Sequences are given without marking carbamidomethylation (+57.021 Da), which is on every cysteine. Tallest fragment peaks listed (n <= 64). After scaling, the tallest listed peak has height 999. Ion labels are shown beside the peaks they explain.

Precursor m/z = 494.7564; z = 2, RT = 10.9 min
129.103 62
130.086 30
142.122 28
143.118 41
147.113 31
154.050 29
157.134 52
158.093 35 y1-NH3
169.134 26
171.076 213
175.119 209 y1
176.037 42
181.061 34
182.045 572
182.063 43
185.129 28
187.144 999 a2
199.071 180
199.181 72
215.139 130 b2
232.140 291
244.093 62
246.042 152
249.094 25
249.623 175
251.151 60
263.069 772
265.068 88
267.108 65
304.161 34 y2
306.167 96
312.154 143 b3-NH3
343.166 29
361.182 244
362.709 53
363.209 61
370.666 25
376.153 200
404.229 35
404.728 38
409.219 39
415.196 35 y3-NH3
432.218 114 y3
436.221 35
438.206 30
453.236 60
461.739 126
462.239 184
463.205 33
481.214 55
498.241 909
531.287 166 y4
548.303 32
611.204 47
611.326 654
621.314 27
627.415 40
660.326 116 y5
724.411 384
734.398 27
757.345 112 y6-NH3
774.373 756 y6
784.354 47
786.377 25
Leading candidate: TLNEVQER, 99%
Mods: none; Elemental formula: C40H69N13O16; Mass error: -0.3 ppm; Explained intensity: 30%; Cleavages seen: 6 of 7; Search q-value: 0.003; Precursor neutral mass: 987.498 Da; Order taken from the database: T1-L2

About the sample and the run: The protease here was trypsin. For these measurements the instrument was Q Exactive HF.